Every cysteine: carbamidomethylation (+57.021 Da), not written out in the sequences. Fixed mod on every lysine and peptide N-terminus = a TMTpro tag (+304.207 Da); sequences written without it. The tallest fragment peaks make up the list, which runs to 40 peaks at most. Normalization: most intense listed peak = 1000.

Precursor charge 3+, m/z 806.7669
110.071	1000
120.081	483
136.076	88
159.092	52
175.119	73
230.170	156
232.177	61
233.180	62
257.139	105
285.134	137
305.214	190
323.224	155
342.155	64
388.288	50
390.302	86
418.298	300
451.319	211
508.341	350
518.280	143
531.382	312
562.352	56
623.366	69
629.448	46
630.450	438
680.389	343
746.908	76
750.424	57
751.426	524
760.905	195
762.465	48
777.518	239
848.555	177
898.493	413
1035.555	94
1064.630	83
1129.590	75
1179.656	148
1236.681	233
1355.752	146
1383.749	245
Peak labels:
451.319 → y1
508.341 → y2
623.366 → y3
680.389 → y4
751.426 → y5
898.493 → y6
1035.555 → y7
518.280 → y7++
418.298 → b1
531.382 → b2
630.450 → b3
777.518 → b4
848.555 → b5
1064.630 → b7
1179.656 → b8
1236.681 → b9
1383.749 → b10
760.905 → b11++
390.302 → a1
1355.752 → a10
257.139 → int(FH-CO)
285.134 → int(FH)
342.155 → int(GFH)
110.071 → immonium H
120.081 → immonium F
305.214 → intact tag
Sequences that fit: {"LLVFATDDGFHFAGDGK": "confident, 99%"}
Elemental formula: C100[13C]14H170N22[15N]4O31; Monoisotopic mass: 2417.2876 Da; Precursor error: -3.6 ppm; Share of listed intensity explained: 86%; Backbone bonds with an ion: 15 of 16; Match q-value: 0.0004; Neutral mass: 2417.279 Da; Residues the ladder does not order: T6-D7

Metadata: This sample is of Homo sapiens origin. Protease used: trypsin. Setup: Orbitrap Exploris 480, HCD.